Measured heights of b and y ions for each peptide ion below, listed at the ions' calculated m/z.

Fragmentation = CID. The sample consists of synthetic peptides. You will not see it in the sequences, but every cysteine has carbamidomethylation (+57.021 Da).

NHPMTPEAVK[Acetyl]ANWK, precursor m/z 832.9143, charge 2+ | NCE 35
> Mz:252.109 | ab:170 | ion:b2
> Mz:333.192 | ab:30 | ion:y2
> Mz:349.162 | ab:20 | ion:b3
> Mz:404.176 | ab:70 | ion:b7++
> Mz:447.235 | ab:20 | ion:y3
> Mz:480.202 | ab:30 | ion:b4
> Mz:494.267 | ab:10 | ion:y8++
> Mz:518.272 | ab:50 | ion:y4
> Mz:542.793 | ab:30 | ion:y9++
> Mz:574.282 | ab:20 | ion:b10++
> Mz:581.250 | ab:80 | ion:b5
> Mz:593.317 | ab:30 | ion:y10++
> Mz:609.800 | ab:20 | ion:b11++
> Mz:666.822 | ab:20 | ion:b12++
> Mz:678.303 | ab:10 | ion:b6
> Mz:688.378 | ab:80 | ion:y5
> Mz:707.363 | ab:280 | ion:y12++
> Mz:759.862 | ab:90 | ion:b13++
> Mz:775.893 | ab:110 | ion:y13++
> Mz:787.446 | ab:60 | ion:y6
> Mz:807.345 | ab:50 | ion:b7
> Mz:858.483 | ab:50 | ion:y7
> Mz:878.383 | ab:30 | ion:b8
> Mz:977.451 | ab:50 | ion:b9
> Mz:987.526 | ab:20 | ion:y8
> Mz:1084.579 | ab:430 | ion:y9
> Mz:1147.556 | ab:50 | ion:b10
> Mz:1185.626 | ab:120 | ion:y10
> Mz:1218.594 | ab:50 | ion:b11
> Mz:1316.667 | ab:40 | ion:y11
> Mz:1332.636 | ab:40 | ion:b12
> Mz:1413.719 | ab:1000 | ion:y12
> Mz:1518.716 | ab:20 | ion:b13

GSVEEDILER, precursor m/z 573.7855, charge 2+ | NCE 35
> Mz:175.119 | ab:90 | ion:y1
> Mz:244.129 | ab:70 | ion:b3
> Mz:304.162 | ab:520 | ion:y2
> Mz:373.172 | ab:200 | ion:b4
> Mz:417.246 | ab:630 | ion:y3
> Mz:452.225 | ab:60 | ion:y7++
> Mz:502.214 | ab:1000 | ion:b5
> Mz:530.330 | ab:230 | ion:y4
> Mz:545.275 | ab:70 | ion:y9++
> Mz:617.241 | ab:100 | ion:b6
> Mz:645.357 | ab:620 | ion:y5
> Mz:730.325 | ab:360 | ion:b7
> Mz:774.399 | ab:860 | ion:y6
> Mz:843.409 | ab:370 | ion:b8
> Mz:903.442 | ab:940 | ion:y7
> Mz:972.452 | ab:240 | ion:b9
> Mz:1002.510 | ab:60 | ion:y8

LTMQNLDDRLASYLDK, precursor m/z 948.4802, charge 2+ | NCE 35
> Mz:346.180 | ab:10 | ion:b3
> Mz:375.224 | ab:290 | ion:y3
> Mz:474.238 | ab:60 | ion:b4
> Mz:538.287 | ab:270 | ion:y4
> Mz:540.788 | ab:40 | ion:y9++
> Mz:544.264 | ab:10 | ion:b9++
> Mz:588.281 | ab:80 | ion:b5
> Mz:598.301 | ab:20 | ion:y10++
> Mz:600.806 | ab:10 | ion:b10++
> Mz:625.319 | ab:450 | ion:y5
> Mz:636.324 | ab:50 | ion:b11++
> Mz:654.843 | ab:10 | ion:y11++
> Mz:696.356 | ab:380 | ion:y6
> Mz:701.365 | ab:190 | ion:b6
> Mz:711.865 | ab:70 | ion:y12++
> Mz:761.372 | ab:40 | ion:b13++
> Mz:775.894 | ab:130 | ion:y13++
> Mz:809.440 | ab:180 | ion:y7
> Mz:816.392 | ab:240 | ion:b7
> Mz:817.914 | ab:120 | ion:b14++
> Mz:841.414 | ab:810 | ion:y14++
> Mz:875.427 | ab:160 | ion:b15++
> Mz:891.938 | ab:370 | ion:y15++
> Mz:931.419 | ab:650 | ion:b8
> Mz:965.541 | ab:930 | ion:y8
> Mz:1080.568 | ab:850 | ion:y9
> Mz:1087.520 | ab:190 | ion:b9
> Mz:1195.595 | ab:290 | ion:y10
> Mz:1200.604 | ab:380 | ion:b10
> Mz:1271.641 | ab:1000 | ion:b11
> Mz:1308.679 | ab:250 | ion:y11
> Mz:1358.673 | ab:440 | ion:b12
> Mz:1422.722 | ab:280 | ion:y12
> Mz:1521.737 | ab:400 | ion:b13
> Mz:1550.781 | ab:70 | ion:y13
> Mz:1634.821 | ab:460 | ion:b14
> Mz:1681.821 | ab:30 | ion:y14
> Mz:1749.848 | ab:350 | ion:b15

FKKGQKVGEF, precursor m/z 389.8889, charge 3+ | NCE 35
> Mz:166.086 | ab:387 | ion:y1
> Mz:231.147 | ab:65 | ion:b4++
> Mz:276.171 | ab:108 | ion:b2
> Mz:295.129 | ab:11 | ion:y2
> Mz:354.190 | ab:21 | ion:y6++
> Mz:359.224 | ab:97 | ion:b6++
> Mz:404.266 | ab:11 | ion:b3
> Mz:408.758 | ab:65 | ion:b7++
> Mz:437.269 | ab:140 | ion:b8++
> Mz:446.748 | ab:280 | ion:y8++
> Mz:451.219 | ab:32 | ion:y4
> Mz:461.287 | ab:21 | ion:b4
> Mz:501.790 | ab:1000 | ion:b9++
> Mz:510.795 | ab:989 | ion:y9++
> Mz:579.314 | ab:32 | ion:y5
> Mz:589.346 | ab:32 | ion:b5
> Mz:717.441 | ab:21 | ion:b6
> Mz:764.394 | ab:32 | ion:y7
> Mz:816.509 | ab:11 | ion:b7
> Mz:892.489 | ab:11 | ion:y8

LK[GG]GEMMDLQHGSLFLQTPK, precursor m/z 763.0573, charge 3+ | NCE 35
> Mz:244.166 | ab:40 | ion:y2
> Mz:271.650 | ab:110 | ion:b4++
> Mz:345.213 | ab:30 | ion:y3
> Mz:356.229 | ab:110 | ion:b2
> Mz:413.251 | ab:20 | ion:b3
> Mz:460.204 | ab:10 | ion:b7++
> Mz:473.272 | ab:10 | ion:y4
> Mz:516.746 | ab:20 | ion:b8++
> Mz:542.293 | ab:20 | ion:b4
> Mz:564.314 | ab:90 | ion:y10++
> Mz:580.776 | ab:10 | ion:b9++
> Mz:586.356 | ab:40 | ion:y5
> Mz:628.343 | ab:20 | ion:y11++
> Mz:649.305 | ab:80 | ion:b10++
> Mz:673.334 | ab:30 | ion:b5
> Mz:677.816 | ab:50 | ion:b11++
> Mz:684.885 | ab:90 | ion:y12++
> Mz:721.332 | ab:40 | ion:b12++
> Mz:733.424 | ab:90 | ion:y6
> Mz:742.399 | ab:60 | ion:y13++
> Mz:777.874 | ab:20 | ion:b13++
> Mz:804.374 | ab:30 | ion:b6
> Mz:807.919 | ab:40 | ion:y14++
> Mz:846.508 | ab:40 | ion:y7
> Mz:851.408 | ab:60 | ion:b14++
> Mz:873.439 | ab:130 | ion:y15++
> Mz:907.950 | ab:30 | ion:b15++
> Mz:919.401 | ab:70 | ion:b7
> Mz:933.540 | ab:50 | ion:y8
> Mz:937.961 | ab:50 | ion:y16++
> Mz:966.471 | ab:1000 | ion:y17++
> Mz:971.979 | ab:40 | ion:b16++
> Mz:990.562 | ab:150 | ion:y9
> Mz:1022.503 | ab:60 | ion:b17++
> Mz:1032.485 | ab:30 | ion:b8
> Mz:1071.030 | ab:10 | ion:b18++
> Mz:1087.540 | ab:40 | ion:y18++
> Mz:1127.621 | ab:70 | ion:y10
> Mz:1160.544 | ab:40 | ion:b9
> Mz:1255.679 | ab:10 | ion:y11

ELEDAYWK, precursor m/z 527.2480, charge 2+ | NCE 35
> Mz:243.134 | ab:50 | ion:b2
> Mz:284.150 | ab:20 | ion:y4++
> Mz:333.192 | ab:720 | ion:y2
> Mz:341.663 | ab:20 | ion:y5++
> Mz:372.177 | ab:200 | ion:b3
> Mz:406.185 | ab:150 | ion:y6++
> Mz:462.727 | ab:50 | ion:y7++
> Mz:487.203 | ab:140 | ion:b4
> Mz:496.255 | ab:1000 | ion:y3
> Mz:558.241 | ab:20 | ion:b5
> Mz:567.293 | ab:400 | ion:y4
> Mz:682.320 | ab:740 | ion:y5
> Mz:721.304 | ab:20 | ion:b6
> Mz:811.362 | ab:260 | ion:y6
> Mz:907.383 | ab:100 | ion:b7
> Mz:924.446 | ab:60 | ion:y7

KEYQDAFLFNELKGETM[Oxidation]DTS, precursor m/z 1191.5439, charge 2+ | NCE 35
> Mz:549.267 | ab:65 | ion:b4
> Mz:570.208 | ab:65 | ion:y5
> Mz:628.801 | ab:129 | ion:b10++
> Mz:664.294 | ab:323 | ion:b5
> Mz:693.322 | ab:65 | ion:b11++
> Mz:694.306 | ab:65 | ion:y12++
> Mz:699.250 | ab:65 | ion:y6
> Mz:735.331 | ab:129 | ion:b6
> Mz:756.272 | ab:129 | ion:y7
> Mz:824.382 | ab:65 | ion:y14++
> Mz:842.422 | ab:32 | ion:b14++
> Mz:882.399 | ab:290 | ion:b7
> Mz:884.367 | ab:452 | ion:y8
> Mz:906.944 | ab:129 | ion:b15++
> Mz:917.414 | ab:129 | ion:y16++
> Mz:957.468 | ab:258 | ion:b16++
> Mz:981.443 | ab:129 | ion:y17++
> Mz:995.483 | ab:484 | ion:b8
> Mz:997.451 | ab:387 | ion:y9
> Mz:1030.985 | ab:258 | ion:b17++
> Mz:1062.975 | ab:129 | ion:y18++
> Mz:1088.499 | ab:1000 | ion:b18++
> Mz:1126.493 | ab:161 | ion:y10
> Mz:1127.496 | ab:1000 | ion:y19++
> Mz:1139.023 | ab:807 | ion:b19++
> Mz:1142.552 | ab:419 | ion:b9
> Mz:1240.536 | ab:452 | ion:y11
> Mz:1256.595 | ab:194 | ion:b10
> Mz:1385.637 | ab:290 | ion:b11
> Mz:1387.605 | ab:484 | ion:y12
> Mz:1498.721 | ab:419 | ion:b12
> Mz:1500.689 | ab:323 | ion:y13
> Mz:1626.816 | ab:709 | ion:b13
> Mz:1647.757 | ab:161 | ion:y14
> Mz:1683.838 | ab:65 | ion:b14
> Mz:1718.794 | ab:484 | ion:y15
> Mz:1812.880 | ab:226 | ion:b15
> Mz:1833.821 | ab:65 | ion:y16